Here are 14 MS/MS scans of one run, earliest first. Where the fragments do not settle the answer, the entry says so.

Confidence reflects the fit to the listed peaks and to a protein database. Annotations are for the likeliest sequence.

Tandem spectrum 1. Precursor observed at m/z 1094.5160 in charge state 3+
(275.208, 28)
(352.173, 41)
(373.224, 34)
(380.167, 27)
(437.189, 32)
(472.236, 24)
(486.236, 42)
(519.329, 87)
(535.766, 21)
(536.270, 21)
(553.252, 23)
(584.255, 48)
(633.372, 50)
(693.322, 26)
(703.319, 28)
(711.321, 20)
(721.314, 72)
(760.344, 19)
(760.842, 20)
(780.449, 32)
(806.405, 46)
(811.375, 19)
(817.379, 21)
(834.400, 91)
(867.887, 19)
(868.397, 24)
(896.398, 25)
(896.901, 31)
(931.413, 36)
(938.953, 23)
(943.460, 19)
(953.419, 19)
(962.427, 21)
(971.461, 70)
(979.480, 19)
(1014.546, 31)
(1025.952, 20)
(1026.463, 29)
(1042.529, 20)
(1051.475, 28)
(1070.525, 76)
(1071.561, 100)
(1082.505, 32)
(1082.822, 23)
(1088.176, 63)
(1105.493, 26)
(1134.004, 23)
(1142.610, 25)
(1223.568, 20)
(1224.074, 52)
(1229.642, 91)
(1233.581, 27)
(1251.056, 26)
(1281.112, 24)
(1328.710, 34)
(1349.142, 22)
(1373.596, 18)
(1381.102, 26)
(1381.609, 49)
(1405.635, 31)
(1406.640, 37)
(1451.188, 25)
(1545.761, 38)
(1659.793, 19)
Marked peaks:
y2	275.208
y4	519.329
y5	633.372
y6	780.449
y8	1014.546
y9	1071.561
y10	1142.610
y11	1229.642
y12	1328.710
y14	1545.761
y15	1659.793
y20++	1105.493
y22++	1223.568
b4	380.167
b5	437.189
b6	584.255
b7	721.314
b8	834.400
b9	971.461
b9++	486.236
b10	1070.525
b10++	535.766
b11	1233.581
b13	1405.635
b13++	703.319
b14++	760.344
b16++	867.887
b17++	896.398
b19++	1025.952
b26++	1381.102
b8-NH3	817.379
a4	352.173
a7	693.322
a8	806.405
a9	943.460
a10	1042.529
precursor-NH3+++	1088.176
internal-PFK	373.224
b10++ isotope	536.270
b14++ isotope	760.842
b17++ isotope	896.901
b19++ isotope	1026.463
y22++ isotope	1224.074
b26++ isotope	1381.609
b13 isotope	1406.640
Peptide: AGNHGFHIHVYGDNTNGC(cam)VSAGPHFNPFKK isolated at M+2 (99%)
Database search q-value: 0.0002; Observed mass: 3280.526 Da (M+2 peak); Stretches of unproven order: A1-H4, G12-D13, P23-H24, P27-F28

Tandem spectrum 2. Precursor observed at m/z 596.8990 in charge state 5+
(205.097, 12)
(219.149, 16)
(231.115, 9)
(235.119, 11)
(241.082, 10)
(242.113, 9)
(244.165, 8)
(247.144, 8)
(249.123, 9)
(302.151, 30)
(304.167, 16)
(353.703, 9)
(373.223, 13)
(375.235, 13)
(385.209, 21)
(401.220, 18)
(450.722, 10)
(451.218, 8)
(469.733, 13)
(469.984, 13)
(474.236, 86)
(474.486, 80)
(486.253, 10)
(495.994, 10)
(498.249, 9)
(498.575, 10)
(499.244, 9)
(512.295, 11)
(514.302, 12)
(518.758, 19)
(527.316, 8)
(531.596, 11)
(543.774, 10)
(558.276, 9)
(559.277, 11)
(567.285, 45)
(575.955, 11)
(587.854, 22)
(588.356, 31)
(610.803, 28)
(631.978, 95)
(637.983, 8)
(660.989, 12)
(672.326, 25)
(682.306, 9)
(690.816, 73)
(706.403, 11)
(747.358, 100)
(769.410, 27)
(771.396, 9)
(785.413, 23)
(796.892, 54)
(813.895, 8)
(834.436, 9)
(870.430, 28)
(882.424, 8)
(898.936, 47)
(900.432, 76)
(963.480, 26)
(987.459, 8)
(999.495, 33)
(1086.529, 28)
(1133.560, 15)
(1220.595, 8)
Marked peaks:
y3	375.235
y4	512.295
y5	672.326
y8++	518.758
y9	1133.560
y9++	567.285
y10	1220.595
y10++	610.803
y11++	690.816
y12++	747.358
y12+++	498.575
y13++	796.892
y13+++	531.596
y14++	870.430
y15++	898.936
y16+++	631.978
y17+++	660.989
b5	527.316
b7	785.413
b8	900.432
b8++	450.722
b9	999.495
b10	1086.529
b10++	543.774
y9-H2O++	558.276
y11-NH3++	682.306
b8-H2O	882.424
b18-H2O++	963.480
internal-GF	205.097
internal-FV-CO	219.149
internal-PH	235.119
internal-SPG	242.113
internal-FV	247.144
internal-PGF	302.151
internal-GFV	304.167
internal-PGFV	401.220
internal-PGFVL	514.302
Peptide: LKGVEEEDVSPGFVLC(cam)SPHNLC(cam)HTVR isolated at M+1 (90%)
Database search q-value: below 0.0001; Observed mass: 2979.459 Da (M+1 peak); Stretches of unproven order: L1-E5, H19-L21, T24-R26

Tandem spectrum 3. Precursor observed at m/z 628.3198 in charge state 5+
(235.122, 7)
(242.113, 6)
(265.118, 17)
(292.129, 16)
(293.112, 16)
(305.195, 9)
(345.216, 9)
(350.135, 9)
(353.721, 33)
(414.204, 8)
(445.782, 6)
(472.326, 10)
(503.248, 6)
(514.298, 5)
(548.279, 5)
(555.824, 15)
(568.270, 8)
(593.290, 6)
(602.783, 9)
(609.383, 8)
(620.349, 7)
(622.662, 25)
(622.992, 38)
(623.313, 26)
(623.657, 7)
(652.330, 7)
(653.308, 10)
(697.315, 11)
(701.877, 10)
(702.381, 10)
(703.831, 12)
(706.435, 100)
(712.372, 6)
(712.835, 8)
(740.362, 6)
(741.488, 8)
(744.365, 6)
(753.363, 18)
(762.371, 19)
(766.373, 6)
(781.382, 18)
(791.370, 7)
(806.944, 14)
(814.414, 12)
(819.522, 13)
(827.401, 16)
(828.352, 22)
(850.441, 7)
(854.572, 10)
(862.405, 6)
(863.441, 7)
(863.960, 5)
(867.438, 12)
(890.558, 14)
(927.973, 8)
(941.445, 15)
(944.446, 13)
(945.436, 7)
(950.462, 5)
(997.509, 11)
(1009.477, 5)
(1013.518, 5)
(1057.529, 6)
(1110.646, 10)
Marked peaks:
y5	593.290
y7	827.401
y7++	414.204
b2	293.112
a2	265.118
Peptide: YEIEGVREC(cam)LLAHQAQSLVIPHSTTER isolated at M+1 (20%); alternatively YEIEGVREC(cam)LLAHQAQ(deam)SLVIPHSTTER (20%); alternatively YEIEGVREC(cam)LLAHQ(deam)AQSLVIPHSTTER (20%)
The extra dalton could be deamidation or an isotope peak.
Observed mass: 3136.563 Da (M+1 peak)

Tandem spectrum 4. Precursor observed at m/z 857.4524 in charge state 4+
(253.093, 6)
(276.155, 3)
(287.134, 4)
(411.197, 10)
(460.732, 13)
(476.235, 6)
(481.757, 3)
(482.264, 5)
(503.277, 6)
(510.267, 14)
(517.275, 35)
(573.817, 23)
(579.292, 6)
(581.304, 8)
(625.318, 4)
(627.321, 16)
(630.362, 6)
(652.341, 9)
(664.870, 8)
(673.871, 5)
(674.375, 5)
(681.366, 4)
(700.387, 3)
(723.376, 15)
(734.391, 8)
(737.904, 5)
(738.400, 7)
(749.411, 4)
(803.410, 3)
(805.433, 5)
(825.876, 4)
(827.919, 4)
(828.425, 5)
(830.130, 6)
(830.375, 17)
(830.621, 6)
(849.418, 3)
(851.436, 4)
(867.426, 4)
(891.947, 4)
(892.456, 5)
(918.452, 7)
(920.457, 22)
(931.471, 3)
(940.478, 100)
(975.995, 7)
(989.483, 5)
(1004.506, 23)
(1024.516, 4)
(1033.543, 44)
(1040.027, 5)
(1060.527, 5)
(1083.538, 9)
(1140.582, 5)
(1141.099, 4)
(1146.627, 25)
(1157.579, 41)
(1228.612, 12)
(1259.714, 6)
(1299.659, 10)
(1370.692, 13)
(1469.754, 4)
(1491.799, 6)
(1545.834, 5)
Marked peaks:
y2	276.155
y4	476.235
y9	918.452
y10	989.483
y11	1060.527
y12	1157.579
y12++	579.292
y13	1228.612
y14	1299.659
y15	1370.692
y16	1469.754
y19++	827.919
y21++	891.947
y22++	940.478
y22+++	627.321
y23++	975.995
y24++	1004.506
y25++	1040.027
y26++	1083.538
b7	734.391
b8	805.433
b9	920.457
b9++	460.732
b10	1033.543
b10++	517.275
b11	1146.627
b11++	573.817
b12	1259.714
b12++	630.362
b13++	673.871
b15++	737.904
b16	1545.834
y22-H2O++	931.471
b13-H2O++	664.870
b14-H2O++	700.387
internal-SAGA	287.134
internal-PGAGGA	411.197
b13++ isotope	674.375
b15++ isotope	738.400
y19++ isotope	828.425
y21++ isotope	892.456
Peptide: ALQGHNIADLILSAGAPGAGGAVAAAPAAGGEAKAEEK isolated at M+2 (99%)
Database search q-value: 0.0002; Observed mass: 3425.780 Da (M+2 peak); Stretches of unproven order: A1-I7, G18-A19, G20-A22, G30-K34, A35-E36, E37-K38

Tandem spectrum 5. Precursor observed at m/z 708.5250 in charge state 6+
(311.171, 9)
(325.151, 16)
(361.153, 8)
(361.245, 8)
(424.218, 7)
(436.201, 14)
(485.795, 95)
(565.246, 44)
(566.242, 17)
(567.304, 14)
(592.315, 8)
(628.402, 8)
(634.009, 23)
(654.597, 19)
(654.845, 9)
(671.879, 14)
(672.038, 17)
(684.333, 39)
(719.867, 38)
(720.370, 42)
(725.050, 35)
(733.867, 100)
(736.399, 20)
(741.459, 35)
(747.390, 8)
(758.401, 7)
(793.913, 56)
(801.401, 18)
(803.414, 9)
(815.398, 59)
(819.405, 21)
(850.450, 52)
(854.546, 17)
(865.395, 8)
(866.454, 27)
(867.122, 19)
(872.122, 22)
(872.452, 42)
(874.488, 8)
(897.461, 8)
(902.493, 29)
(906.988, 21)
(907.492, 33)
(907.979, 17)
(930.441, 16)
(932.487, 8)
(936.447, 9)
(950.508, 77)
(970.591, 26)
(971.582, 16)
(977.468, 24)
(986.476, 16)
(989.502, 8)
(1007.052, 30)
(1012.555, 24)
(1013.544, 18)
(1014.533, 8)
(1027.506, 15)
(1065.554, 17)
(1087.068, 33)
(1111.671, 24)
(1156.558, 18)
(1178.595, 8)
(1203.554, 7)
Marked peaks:
y3	361.245
y6	628.402
y8	970.591
y8++	485.795
y11++	671.879
y12++	736.399
y13++	793.913
y14++	850.450
y14+++	567.304
y15++	906.988
y16++	950.508
y16+++	634.009
y17++	1007.052
y18++	1087.068
y18+++	725.050
y23+++	872.122
b3	436.201
b4	565.246
b9	1156.558
b11++	684.333
b12++	733.867
b13++	815.398
b17++	986.476
b17-H2O++	977.468
b18-NH3++	1027.506
internal-PNV	311.171
internal-TVC(cam)	361.153
y23+++ isotope	872.452
y15++ isotope	907.492
Peptide: C(cam)KFEPPIFHPNVYPSGTVC(cam)LSLLDEEKDWRPAVTIK isolated at M+3 (90%)
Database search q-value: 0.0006; Observed mass: 4245.106 Da (M+3 peak); Stretches of unproven order: C1-F3, P5-H9, P10-N11, P14-T17, E26-D28, W29-R30, P31-V33, T34-K36

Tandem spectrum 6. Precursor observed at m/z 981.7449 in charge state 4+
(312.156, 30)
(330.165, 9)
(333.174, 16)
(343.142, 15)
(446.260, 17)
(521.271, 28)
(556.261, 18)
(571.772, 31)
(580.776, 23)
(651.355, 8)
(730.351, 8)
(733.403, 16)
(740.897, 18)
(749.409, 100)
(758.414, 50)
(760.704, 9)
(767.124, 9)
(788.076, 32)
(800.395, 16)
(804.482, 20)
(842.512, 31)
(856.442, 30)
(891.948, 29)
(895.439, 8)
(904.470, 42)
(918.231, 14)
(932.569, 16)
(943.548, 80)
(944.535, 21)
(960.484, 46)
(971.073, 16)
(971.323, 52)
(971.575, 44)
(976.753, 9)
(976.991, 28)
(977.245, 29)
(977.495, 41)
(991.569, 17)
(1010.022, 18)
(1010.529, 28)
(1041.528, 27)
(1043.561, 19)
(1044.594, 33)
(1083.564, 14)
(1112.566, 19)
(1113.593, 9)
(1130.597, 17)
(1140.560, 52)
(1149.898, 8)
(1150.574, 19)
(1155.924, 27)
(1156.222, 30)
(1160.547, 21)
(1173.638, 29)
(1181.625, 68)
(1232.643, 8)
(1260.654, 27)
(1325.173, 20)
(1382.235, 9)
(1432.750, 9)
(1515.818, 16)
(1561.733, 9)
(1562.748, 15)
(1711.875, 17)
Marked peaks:
y3	333.174
y4	446.260
y7	733.403
y9	904.470
y10	1041.528
y10++	521.271
y11	1112.566
y17	1711.875
y17++	856.442
y18++	891.948
y19++	960.484
y20++	1010.022
y21++	1083.564
y23++	1181.625
y23+++	788.076
y25++	1260.654
y26++	1325.173
b3	330.165
b7	800.395
b10	1160.547
b10++	580.776
b13++	730.351
b3-H2O	312.156
b6-H2O	651.355
b10-H2O++	571.772
precursor-H2O++++	976.753
precursor-NH3++++	976.991
internal-PNM	343.142
precursor-NH3++++ isotope	977.245
precursor-NH3++++ 2nd isotope	977.495
y20++ isotope	1010.529
Peptide: DTIKPNMMQTLEGTPVFVHAGPFANIAHGNSSILADK isolated at M+2 (99%)
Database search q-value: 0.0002; Observed mass: 3922.950 Da (M+2 peak); Stretches of unproven order: D1-I3, K4-M7, M8-T10, P15-V16, G21-I26, G29-N30, S31-I33, A35-K37

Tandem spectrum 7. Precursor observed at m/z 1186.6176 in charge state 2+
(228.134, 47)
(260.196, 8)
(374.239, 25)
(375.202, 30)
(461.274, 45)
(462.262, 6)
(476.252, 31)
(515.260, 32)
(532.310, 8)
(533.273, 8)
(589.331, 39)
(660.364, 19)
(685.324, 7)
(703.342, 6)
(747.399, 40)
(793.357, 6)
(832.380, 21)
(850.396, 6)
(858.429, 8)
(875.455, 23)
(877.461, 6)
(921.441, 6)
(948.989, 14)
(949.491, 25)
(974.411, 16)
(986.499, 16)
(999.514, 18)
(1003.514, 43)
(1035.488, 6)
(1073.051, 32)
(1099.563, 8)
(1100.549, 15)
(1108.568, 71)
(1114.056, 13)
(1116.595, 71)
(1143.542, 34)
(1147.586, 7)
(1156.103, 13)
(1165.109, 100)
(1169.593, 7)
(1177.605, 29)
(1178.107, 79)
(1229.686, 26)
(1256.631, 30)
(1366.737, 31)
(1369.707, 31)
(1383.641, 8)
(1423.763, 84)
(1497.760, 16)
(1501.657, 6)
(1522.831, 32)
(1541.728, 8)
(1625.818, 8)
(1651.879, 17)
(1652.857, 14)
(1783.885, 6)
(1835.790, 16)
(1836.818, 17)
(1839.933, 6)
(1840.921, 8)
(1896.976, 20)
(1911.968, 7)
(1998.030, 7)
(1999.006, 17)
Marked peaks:
y2	260.196
y3	374.239
y4	461.274
y5	532.310
y6	589.331
y7	660.364
y8	747.399
y9	875.455
y10	1003.514
y11	1116.595
y12	1229.686
y13	1366.737
y14	1423.763
y15	1522.831
y16	1651.879
y18	1839.933
y19	1896.976
y19++	948.989
y20	1998.030
y20++	999.514
y21++	1073.051
y22++	1108.568
b2	228.134
b3	375.202
b4	476.252
b5	533.273
b8	850.396
b11	1143.542
b12	1256.631
b13	1369.707
b14	1497.760
b15	1625.818
b17	1783.885
b18	1840.921
b19	1911.968
b20	1999.006
y9-NH3	858.429
y10-NH3	986.499
y11-NH3	1099.563
b5-H2O	515.260
b7-H2O	703.342
b8-H2O	832.380
precursor-H2O++	1177.605
precursor-NH3++	1178.107
y19++ isotope	949.491
Peptide: (carb)-IAFTGSTEVGHIIQQSAGASNLK (80%)
Observed mass: 2371.221 Da

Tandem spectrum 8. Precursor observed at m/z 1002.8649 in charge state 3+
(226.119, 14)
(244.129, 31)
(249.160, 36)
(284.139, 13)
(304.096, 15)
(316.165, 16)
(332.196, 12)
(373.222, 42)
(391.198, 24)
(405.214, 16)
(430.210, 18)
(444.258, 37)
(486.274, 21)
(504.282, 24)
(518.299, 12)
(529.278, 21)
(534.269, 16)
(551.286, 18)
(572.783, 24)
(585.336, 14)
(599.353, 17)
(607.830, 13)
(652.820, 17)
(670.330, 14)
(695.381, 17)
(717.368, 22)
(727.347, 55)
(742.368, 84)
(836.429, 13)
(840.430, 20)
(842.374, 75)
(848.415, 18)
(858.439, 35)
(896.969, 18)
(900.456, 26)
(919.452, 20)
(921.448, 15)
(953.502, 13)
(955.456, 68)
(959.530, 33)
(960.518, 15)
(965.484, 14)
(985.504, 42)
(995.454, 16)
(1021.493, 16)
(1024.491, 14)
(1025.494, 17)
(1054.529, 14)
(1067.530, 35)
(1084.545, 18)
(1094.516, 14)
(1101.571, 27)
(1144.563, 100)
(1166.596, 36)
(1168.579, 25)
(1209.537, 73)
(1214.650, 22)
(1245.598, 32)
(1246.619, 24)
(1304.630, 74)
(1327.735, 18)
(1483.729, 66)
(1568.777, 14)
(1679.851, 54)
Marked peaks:
y7	670.330
y8	727.347
y9	842.374
y10	955.456
y11	1054.529
y12	1168.579
y15	1483.729
y15++	742.368
y17	1679.851
y17++	840.430
y18++	896.969
y19++	953.502
b4	405.214
b5	518.299
b11	1101.571
b12	1214.650
b13	1327.735
y2-NH3	244.129
b11-NH3	1084.545
a2	249.160
internal-PAF	316.165
internal-PAFN	430.210
internal-PAFNV	529.278
Peptide: YIAGLAGNNQVILPVPAFNVIN(deam)GGSHAGNK (90%)
Precursor error: +0.2 ppm; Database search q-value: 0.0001; Observed mass: 3005.573 Da; Stretches of unproven order: Y1-G4, A6-V11, P14-V15, P16-F18, G24-K30

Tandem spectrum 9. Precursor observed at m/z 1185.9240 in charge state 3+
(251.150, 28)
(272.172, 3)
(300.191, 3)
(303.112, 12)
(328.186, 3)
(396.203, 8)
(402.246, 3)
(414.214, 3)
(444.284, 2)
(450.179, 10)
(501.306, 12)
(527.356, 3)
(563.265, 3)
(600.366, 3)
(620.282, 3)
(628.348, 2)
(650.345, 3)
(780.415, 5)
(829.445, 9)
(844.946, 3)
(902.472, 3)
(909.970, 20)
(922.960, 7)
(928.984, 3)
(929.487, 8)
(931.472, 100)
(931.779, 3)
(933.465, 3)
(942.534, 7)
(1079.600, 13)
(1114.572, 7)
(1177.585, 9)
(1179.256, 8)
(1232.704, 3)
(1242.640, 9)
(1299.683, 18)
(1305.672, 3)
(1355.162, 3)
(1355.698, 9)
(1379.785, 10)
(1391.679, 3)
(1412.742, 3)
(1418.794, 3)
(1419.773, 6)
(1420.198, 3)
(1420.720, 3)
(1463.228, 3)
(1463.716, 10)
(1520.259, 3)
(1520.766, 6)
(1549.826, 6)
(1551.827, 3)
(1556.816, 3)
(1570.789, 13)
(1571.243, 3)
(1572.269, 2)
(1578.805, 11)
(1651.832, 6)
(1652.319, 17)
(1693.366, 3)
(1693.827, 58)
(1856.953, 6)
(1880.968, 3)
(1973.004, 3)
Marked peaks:
y4	444.284
y5	501.306
y6	600.366
y9	902.472
y23++	1305.672
y25++	1391.679
y26++	1420.198
y27++	1463.716
y28++	1520.259
y29++	1570.789
y30++	1652.319
b2	251.150
b3	414.214
b5	628.348
b13	1355.698
b3-H2O	396.203
precursor-H2O+++	1179.256
internal-C(cam)AA	303.112
y28++ isotope	1520.766
Peptide: HLYTLSGGDIINAMTFSPN(deam)RYWLC(cam)AAVGPSIK isolated at M+2 (70%); alternatively HLYTLSGGDIIN(deam)AMTFSPNRYWLC(cam)AAVGPSIK isolated at M+2 (20%)
Observed mass: 3554.750 Da (M+2 peak)

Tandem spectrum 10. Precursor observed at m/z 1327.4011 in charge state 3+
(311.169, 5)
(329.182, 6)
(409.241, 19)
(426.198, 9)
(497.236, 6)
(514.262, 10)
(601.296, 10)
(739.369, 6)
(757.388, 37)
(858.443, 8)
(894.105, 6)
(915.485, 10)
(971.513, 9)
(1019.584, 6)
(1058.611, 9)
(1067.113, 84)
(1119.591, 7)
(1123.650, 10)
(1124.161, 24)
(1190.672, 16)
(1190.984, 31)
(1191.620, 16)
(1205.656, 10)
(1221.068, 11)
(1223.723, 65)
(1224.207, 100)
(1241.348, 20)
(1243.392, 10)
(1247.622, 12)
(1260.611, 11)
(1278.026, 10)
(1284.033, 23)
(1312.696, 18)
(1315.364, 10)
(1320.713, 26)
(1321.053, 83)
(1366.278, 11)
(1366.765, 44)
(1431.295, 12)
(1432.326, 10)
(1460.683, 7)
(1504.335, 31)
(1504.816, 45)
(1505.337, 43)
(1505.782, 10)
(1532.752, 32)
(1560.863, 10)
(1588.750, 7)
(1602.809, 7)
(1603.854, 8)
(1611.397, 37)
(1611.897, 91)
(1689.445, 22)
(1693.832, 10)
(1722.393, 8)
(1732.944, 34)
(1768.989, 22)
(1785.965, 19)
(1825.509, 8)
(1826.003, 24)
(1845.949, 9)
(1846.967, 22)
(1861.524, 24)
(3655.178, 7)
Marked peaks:
y3	409.241
y19++	1067.113
y20++	1123.650
y22++	1223.723
y25++	1366.278
y27++	1504.335
y28++	1560.863
y29++	1611.397
y31++	1689.445
y32++	1732.944
y34++	1825.509
y36+++	1284.033
b3	329.182
b5	514.262
b6	601.296
b8	757.388
b9	858.443
b10	971.513
b12	1247.622
b15	1532.752
b18	1845.949
y19-NH3++	1058.611
b3-H2O	311.169
b4-NH3	426.198
b5-NH3	497.236
b8-H2O	739.369
b35-H2O++	1826.003
precursor-H2O+++	1320.713
precursor-NH3+++	1321.053
y20++ isotope	1124.161
y29++ isotope	1611.897
b18 isotope	1846.967
Peptide: KEANASGVTLFEGLDSILPPSRPSGLPLRLPLQDVYK isolated at M+2 (90%)
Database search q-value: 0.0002; Observed mass: 3979.181 Da (M+2 peak); Stretches of unproven order: E2-A3, N4-A5, G7-V8, F11-E12, G13-D15, S16-I17, P19-D34, V35-K37

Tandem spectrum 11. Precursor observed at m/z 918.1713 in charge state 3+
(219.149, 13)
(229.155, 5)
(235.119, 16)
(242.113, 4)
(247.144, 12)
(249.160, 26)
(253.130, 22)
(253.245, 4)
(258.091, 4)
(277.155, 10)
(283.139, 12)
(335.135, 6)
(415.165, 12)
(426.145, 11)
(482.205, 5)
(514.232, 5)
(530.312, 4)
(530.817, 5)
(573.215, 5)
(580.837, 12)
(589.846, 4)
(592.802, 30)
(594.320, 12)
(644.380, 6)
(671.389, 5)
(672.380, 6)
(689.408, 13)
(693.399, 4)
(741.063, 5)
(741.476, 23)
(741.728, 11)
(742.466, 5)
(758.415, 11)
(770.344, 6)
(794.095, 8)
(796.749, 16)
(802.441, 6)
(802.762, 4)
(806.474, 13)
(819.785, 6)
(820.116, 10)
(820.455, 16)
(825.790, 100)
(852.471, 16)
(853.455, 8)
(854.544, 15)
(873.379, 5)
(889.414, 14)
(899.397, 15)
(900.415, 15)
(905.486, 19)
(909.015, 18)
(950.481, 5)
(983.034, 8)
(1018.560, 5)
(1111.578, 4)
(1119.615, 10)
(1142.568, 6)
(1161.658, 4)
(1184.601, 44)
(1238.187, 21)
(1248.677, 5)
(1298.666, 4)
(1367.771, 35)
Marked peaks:
y8	950.481
y10	1184.601
y10++	592.802
y23++	1238.187
y23+++	825.790
b2	277.155
b8-H2O	852.471
b8-NH3	853.455
a2	249.160
Peptide: YLPPATQVVLLSATLPHEILEMTSK isolated at M+1 (60%)
Observed mass: 2751.492 Da (M+1 peak)

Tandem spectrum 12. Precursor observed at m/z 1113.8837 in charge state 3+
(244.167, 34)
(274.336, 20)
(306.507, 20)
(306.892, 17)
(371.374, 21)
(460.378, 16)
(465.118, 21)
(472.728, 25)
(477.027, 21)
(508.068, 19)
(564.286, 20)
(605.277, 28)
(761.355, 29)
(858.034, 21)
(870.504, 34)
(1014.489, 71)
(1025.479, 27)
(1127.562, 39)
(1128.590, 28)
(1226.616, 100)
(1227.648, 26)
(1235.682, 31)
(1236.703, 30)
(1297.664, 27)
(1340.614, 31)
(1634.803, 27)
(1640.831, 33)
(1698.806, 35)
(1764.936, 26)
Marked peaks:
y10	1340.614
b9	1014.489
b10	1127.562
b10++	564.286
b11	1226.616
b12	1297.664
a3	244.167
Peptide: ASLERDDVQIVAINDPFIDLDYM(ox)VYMFK isolated at M+3 (30%); alternatively ASLERDDVQIVAINDPFIDLDYMVYM(ox)FK isolated at M+3 (30%)
The fragments leave the site open.
Observed mass: 3338.629 Da (M+3 peak)

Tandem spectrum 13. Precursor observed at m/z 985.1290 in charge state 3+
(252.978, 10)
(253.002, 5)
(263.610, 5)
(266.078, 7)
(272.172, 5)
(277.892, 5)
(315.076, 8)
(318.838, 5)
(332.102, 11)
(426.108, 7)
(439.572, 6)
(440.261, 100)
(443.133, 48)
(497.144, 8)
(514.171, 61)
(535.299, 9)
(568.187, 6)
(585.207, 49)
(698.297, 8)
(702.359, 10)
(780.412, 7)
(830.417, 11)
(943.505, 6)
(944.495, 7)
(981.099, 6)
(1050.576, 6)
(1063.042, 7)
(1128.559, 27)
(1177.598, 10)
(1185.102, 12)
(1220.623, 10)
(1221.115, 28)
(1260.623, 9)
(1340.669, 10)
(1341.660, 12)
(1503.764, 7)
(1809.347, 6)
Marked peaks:
y2	272.172
y4	440.261
y6	702.359
y7	830.417
y8	943.505
y10	1177.598
y11	1340.669
y18++	1063.042
y19++	1128.559
y20++	1185.102
y21++	1220.623
b3	332.102
b4	443.133
b5	514.171
b6	585.207
b7	698.297
b3-NH3	315.076
b4-NH3	426.108
b5-NH3	497.144
b6-NH3	568.187
y21++ isotope	1221.115
Peptide: C(cam)GNQ(-nh3)AAIMELDDALKYSFLQFDPAPR (40%); alternatively C(cam)GN(-nh3)QAAIMELDDALKYSFLQFDPAPR (35%)
The fragments leave the site open.
Observed mass: 2952.365 Da

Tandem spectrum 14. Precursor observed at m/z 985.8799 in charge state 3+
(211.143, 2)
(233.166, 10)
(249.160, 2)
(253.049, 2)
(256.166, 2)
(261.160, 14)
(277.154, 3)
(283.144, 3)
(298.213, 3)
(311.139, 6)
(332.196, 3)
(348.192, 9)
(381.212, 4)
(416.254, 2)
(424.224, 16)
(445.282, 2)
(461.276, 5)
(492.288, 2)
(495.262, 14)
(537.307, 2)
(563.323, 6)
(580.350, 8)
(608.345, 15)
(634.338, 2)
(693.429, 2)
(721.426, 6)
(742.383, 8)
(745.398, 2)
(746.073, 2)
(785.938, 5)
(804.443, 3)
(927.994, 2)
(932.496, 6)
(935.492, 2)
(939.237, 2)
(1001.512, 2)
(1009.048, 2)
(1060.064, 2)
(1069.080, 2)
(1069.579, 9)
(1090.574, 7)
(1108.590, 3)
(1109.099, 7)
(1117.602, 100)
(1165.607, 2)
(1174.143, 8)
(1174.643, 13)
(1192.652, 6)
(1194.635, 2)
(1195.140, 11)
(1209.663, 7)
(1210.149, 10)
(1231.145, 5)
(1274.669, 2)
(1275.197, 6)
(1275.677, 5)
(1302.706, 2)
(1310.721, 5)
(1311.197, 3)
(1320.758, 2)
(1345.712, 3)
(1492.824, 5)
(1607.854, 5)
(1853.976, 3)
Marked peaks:
y5	634.338
y7	804.443
y8	932.496
y10	1192.652
y11	1320.758
y13	1492.824
y14	1607.854
y16	1853.976
y19++	1069.080
y20++	1117.602
y21++	1174.143
y22++	1209.663
b2	261.160
b3	424.224
b4	537.307
b5	608.345
b6	721.426
y10-H2O	1174.643
y19-H2O++	1060.064
y20-H2O++	1108.590
y20-NH3++	1109.099
a2	233.166
a5	580.350
a6	693.429
internal-LP	211.143
internal-YL-CO	249.160
internal-YL	277.154
internal-FY-CO	283.144
internal-LAL	298.213
internal-FY	311.139
internal-YLA	348.192
internal-PPSV	381.212
internal-YLAL	461.276
internal-FYLA	495.262
y19++ isotope	1069.579
Peptide: LFYLALPPSVFVDATKFIQAVLMTNR isolated at M+1 (99%)
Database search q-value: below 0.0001; Observed mass: 2954.618 Da (M+1 peak); Stretches of unproven order: L1-F2, P8-V10, F11-V12, A14-T15, F17-I18, A20-V21, L22-R26

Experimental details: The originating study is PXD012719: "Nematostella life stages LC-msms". Sample source (organism): Nematostella vectensis. Cleaved with trypsin. MS2 spectra: HCD, acquired on Q Exactive.